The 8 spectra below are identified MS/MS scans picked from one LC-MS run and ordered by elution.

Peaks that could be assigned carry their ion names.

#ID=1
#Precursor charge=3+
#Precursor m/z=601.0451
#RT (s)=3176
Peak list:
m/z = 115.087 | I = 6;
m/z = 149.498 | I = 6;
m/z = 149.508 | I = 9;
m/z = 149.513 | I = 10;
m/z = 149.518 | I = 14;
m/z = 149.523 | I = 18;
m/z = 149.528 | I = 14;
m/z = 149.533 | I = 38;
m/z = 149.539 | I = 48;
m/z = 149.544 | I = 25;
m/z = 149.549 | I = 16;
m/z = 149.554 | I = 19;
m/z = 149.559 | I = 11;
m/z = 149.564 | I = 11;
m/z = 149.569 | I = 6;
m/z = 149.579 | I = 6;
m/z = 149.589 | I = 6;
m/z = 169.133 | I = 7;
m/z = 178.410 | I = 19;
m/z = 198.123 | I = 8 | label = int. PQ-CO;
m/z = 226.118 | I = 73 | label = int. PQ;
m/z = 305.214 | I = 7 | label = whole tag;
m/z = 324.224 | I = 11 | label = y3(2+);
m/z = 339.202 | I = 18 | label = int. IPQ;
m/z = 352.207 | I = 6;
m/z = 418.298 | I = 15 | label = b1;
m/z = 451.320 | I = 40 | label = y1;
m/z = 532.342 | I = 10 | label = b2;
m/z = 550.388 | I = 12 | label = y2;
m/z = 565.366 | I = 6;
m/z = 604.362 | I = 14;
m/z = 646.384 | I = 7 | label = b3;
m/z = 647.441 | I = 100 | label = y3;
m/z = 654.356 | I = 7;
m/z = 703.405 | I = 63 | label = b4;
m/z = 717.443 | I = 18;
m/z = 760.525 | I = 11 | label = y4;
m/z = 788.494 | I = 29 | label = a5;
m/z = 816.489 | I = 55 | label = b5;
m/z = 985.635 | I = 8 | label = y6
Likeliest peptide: [TMTpro]-LNNGIPQIPVK[TMTpro] (99%)

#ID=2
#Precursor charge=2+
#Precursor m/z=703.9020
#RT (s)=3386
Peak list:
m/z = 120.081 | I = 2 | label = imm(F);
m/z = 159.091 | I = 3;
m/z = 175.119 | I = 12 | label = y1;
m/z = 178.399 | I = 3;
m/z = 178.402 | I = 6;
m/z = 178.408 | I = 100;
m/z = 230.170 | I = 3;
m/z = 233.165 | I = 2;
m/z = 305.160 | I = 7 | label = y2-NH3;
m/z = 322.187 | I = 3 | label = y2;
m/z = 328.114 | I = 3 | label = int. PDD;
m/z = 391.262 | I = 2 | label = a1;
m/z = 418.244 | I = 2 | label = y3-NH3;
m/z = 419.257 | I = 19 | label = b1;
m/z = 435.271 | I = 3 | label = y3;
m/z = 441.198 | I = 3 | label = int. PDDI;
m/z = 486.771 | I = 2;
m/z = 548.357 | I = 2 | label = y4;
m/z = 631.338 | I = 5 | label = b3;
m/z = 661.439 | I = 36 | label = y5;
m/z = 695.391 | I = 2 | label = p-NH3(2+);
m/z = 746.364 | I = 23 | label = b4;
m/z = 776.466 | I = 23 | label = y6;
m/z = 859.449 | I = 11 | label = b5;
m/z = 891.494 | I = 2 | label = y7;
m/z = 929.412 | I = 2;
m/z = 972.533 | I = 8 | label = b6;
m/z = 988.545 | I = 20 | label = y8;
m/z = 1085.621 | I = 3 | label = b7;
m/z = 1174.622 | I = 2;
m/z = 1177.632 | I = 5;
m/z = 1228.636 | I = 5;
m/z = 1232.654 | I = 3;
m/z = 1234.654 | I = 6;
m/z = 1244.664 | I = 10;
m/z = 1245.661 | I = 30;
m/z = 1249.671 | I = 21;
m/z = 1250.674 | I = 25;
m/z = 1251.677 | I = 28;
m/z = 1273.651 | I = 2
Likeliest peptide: [TMTpro]-NPDDILLFR (99%)

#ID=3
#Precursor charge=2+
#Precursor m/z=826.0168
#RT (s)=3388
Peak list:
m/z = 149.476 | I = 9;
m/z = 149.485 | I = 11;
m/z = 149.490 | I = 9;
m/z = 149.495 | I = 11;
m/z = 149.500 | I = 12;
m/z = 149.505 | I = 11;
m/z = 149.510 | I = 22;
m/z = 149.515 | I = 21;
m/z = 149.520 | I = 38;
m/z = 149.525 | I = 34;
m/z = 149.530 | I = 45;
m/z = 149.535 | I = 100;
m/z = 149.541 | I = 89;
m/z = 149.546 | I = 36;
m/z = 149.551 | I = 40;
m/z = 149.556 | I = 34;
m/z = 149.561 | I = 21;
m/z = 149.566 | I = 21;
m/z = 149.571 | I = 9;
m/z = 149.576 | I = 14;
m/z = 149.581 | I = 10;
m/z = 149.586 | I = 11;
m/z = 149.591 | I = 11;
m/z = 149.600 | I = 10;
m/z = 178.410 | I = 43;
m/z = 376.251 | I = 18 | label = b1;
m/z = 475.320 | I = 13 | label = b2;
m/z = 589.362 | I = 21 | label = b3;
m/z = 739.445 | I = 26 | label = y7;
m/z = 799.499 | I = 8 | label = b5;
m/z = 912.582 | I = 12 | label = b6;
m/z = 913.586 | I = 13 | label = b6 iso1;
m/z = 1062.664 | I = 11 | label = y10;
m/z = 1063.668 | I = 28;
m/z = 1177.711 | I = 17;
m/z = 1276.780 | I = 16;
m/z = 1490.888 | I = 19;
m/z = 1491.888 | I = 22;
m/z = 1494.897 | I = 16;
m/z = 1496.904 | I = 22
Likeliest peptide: [TMTpro]-AVNPIIPPTGLVR (90%)

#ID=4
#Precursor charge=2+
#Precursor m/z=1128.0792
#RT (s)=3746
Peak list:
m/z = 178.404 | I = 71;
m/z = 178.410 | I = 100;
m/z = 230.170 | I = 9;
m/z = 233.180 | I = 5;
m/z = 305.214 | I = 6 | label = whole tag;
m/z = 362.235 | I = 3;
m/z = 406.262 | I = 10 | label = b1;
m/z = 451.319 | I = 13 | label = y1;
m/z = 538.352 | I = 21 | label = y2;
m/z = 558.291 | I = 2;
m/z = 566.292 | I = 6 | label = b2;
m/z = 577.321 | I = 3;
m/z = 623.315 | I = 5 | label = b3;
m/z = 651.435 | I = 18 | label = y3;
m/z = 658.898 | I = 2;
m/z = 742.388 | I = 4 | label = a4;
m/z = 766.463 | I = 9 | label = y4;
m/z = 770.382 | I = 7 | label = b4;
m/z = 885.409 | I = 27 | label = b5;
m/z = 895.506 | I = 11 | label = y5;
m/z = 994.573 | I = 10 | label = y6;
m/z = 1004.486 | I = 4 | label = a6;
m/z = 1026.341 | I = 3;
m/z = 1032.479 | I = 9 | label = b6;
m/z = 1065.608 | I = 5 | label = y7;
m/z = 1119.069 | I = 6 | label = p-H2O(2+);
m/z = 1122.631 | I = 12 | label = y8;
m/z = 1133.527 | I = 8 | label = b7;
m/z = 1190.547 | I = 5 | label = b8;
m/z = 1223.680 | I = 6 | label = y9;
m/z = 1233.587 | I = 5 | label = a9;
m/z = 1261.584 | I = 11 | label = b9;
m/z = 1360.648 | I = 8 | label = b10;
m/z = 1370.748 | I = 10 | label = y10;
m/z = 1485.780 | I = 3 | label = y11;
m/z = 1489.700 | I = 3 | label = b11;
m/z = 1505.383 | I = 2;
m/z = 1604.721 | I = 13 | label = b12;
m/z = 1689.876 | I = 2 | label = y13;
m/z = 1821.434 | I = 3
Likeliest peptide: [TMTpro]-TC[Carbamidomethyl]GFDFTGAVEDISK[TMTpro] (99%)

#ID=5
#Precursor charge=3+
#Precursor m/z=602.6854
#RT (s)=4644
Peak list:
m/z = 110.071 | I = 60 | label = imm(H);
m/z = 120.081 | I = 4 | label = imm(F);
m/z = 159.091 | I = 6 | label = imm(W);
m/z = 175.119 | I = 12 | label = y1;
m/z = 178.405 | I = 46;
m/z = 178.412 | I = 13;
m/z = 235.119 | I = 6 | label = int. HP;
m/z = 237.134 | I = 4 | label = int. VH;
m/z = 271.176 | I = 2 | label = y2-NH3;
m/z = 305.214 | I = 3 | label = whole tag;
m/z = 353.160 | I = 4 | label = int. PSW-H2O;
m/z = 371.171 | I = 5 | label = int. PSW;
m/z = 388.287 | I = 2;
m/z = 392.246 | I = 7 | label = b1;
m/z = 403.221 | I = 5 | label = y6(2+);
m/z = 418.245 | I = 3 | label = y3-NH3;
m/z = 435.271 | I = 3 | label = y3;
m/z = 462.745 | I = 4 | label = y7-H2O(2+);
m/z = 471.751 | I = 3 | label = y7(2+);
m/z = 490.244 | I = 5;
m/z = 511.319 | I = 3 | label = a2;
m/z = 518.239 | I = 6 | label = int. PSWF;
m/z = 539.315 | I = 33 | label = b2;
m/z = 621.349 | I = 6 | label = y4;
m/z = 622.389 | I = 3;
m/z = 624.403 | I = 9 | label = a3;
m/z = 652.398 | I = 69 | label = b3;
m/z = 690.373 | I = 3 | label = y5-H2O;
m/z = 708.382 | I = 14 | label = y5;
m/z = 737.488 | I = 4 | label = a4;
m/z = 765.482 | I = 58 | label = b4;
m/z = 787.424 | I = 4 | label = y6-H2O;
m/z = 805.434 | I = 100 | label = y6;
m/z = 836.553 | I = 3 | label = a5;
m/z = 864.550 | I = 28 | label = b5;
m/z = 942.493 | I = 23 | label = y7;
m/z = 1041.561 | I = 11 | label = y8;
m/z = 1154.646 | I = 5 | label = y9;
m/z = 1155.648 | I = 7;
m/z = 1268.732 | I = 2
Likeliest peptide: [TMTpro]-SFIIVHPSWFIR (99%)

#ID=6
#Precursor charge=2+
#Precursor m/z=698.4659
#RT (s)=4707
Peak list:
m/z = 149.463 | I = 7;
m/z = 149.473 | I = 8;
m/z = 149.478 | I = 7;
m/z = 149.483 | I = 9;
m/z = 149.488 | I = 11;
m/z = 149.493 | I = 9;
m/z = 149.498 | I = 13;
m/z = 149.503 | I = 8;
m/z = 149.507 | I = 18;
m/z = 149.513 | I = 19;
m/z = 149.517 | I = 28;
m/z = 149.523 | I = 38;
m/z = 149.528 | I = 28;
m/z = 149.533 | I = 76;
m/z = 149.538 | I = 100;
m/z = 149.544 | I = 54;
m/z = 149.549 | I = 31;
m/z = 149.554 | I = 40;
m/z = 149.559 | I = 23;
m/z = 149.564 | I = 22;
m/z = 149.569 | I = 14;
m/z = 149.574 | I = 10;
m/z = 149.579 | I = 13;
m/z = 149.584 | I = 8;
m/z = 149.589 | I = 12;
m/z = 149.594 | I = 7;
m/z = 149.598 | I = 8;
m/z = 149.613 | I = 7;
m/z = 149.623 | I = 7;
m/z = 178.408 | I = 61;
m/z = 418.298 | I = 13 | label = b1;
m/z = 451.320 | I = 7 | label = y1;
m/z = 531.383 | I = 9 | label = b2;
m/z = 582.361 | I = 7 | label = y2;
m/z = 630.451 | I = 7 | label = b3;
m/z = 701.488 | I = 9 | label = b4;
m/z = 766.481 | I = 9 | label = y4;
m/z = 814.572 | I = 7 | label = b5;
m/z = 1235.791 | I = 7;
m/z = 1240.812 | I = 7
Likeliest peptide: [TMTpro]-LIVALMK[TMTpro] (85%) or [TMTpro]-ILVAIMK[TMTpro] (5%)

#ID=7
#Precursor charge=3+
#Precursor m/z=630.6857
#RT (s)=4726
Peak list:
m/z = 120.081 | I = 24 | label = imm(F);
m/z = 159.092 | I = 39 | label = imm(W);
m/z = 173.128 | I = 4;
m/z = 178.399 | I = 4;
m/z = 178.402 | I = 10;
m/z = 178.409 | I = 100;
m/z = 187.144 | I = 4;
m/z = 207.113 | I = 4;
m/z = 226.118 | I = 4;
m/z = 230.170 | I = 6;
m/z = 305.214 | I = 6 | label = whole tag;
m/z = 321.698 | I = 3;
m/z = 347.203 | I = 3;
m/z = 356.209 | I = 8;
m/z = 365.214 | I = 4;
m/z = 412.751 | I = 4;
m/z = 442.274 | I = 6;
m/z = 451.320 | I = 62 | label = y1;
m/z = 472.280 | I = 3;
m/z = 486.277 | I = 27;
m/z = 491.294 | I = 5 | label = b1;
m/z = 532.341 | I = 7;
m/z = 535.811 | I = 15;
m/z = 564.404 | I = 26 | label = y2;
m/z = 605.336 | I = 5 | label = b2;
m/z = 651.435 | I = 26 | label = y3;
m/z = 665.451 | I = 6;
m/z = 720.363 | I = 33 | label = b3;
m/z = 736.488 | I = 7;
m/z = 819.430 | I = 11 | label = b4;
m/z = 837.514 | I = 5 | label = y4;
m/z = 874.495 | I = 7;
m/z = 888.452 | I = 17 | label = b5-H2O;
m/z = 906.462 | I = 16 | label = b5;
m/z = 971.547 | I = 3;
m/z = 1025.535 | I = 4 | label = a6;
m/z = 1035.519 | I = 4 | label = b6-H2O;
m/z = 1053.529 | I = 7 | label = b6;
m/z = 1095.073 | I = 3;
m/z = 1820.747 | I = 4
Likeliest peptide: [TMTpro]-WNDVSFWSIK[TMTpro] (99%)

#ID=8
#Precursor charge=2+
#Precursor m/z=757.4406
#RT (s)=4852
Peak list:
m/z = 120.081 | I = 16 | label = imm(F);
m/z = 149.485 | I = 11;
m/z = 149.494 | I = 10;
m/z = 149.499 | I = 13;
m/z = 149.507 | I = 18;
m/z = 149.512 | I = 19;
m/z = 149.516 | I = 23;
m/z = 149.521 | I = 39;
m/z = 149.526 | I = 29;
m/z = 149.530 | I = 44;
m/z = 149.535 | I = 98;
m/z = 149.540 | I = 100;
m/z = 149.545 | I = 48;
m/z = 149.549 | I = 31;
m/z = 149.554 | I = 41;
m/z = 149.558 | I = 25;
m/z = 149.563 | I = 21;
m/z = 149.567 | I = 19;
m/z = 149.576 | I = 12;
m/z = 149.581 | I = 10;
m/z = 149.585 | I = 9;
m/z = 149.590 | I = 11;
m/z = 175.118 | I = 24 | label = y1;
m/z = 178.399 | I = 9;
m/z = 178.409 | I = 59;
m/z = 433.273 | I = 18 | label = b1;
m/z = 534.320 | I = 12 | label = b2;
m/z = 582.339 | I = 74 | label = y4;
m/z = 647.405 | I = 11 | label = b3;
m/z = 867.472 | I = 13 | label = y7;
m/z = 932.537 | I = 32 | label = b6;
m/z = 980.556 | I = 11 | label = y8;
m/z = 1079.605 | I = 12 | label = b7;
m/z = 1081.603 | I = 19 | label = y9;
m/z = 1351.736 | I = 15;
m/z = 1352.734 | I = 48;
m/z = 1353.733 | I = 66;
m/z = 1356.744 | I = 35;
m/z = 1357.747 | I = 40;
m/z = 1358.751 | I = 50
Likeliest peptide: [TMTpro]-QTIGLDFFLR (99%)

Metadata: Organism: Homo sapiens. The digest was prepared with trypsin. Instrument: Orbitrap Fusion Lumos (fragmentation by HCD).